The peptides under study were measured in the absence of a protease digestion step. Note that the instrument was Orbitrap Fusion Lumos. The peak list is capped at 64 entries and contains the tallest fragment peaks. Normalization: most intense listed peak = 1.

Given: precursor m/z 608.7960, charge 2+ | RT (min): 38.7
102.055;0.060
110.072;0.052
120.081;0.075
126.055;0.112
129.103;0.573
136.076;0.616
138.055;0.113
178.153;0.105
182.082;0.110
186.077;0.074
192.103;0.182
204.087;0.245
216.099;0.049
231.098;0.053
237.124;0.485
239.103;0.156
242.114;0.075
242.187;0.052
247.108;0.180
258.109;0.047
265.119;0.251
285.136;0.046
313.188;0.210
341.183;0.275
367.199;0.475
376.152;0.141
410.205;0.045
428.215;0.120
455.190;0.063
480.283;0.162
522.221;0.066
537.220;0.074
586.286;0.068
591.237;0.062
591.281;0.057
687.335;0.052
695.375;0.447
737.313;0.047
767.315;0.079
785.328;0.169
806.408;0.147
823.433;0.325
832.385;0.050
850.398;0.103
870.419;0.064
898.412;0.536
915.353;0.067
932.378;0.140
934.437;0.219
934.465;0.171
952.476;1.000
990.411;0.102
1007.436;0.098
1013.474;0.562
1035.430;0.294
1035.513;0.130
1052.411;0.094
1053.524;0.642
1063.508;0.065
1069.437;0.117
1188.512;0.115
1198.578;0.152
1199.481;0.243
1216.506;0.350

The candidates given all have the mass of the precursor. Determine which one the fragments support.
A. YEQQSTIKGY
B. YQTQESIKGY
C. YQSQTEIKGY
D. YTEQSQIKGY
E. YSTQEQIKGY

YTEQSQIKGY, labeled D. Matched b and y ion counts: 8 for A, 8 for B, 8 for C, 13 for D and 8 for E.

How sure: near certain
Assigned peaks:
952.476,y8
1053.524,y9
136.076,imm. Y
237.124,a2
367.199,y3
695.375,y6
823.433,y7
265.119,b2
247.108,b2-H2O
934.465,y8-H2O
480.283,y4
239.103,y2
806.408,y7-NH3
376.152,b3-H2O
1035.513,b9
182.082,y1
850.398,b7
522.221,b4
591.237,b5-H2O
102.055,imm. E
231.098,internal TE
242.187,internal IK
832.385,b7-H2O
216.099,internal QS
258.109,internal EQ
737.313,b6